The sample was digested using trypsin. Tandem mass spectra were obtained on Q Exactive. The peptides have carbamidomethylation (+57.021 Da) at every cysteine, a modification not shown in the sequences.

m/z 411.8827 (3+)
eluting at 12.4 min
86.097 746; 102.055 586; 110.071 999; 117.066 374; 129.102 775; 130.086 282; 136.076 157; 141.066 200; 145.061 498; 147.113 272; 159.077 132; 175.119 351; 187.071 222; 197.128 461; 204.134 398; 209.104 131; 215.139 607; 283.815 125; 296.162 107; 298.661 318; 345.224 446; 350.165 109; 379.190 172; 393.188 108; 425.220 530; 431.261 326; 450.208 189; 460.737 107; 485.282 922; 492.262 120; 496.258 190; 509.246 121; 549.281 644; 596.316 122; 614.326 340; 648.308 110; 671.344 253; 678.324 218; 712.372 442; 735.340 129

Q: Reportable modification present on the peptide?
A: Negative.

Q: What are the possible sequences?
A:
#1 ELAAHGSHGGLGK, probability 0.99

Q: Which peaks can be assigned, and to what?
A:
ion	m/z
y1	147.113
y2	204.134
y5	431.261
y8	712.372
y9^2+	425.220
y10^2+	460.737
y11^2+	496.258
y1-H2O	129.102
y1-NH3	130.086
b3-H2O	296.162
b7-H2O	648.308
b8-H2O^2+	393.188
b10-H2O^2+	450.208
a1	102.055
a2	215.139
internal AH	209.104
immonium L/I	86.097
immonium H	110.071
Apparently also in the isolation window: SGEGM(+15.99)GIR (2+, m/z 411.69): b2 145.061, y1 175.119, y3 345.224, y4 492.262, y5 549.281, y6 678.324, y7 735.340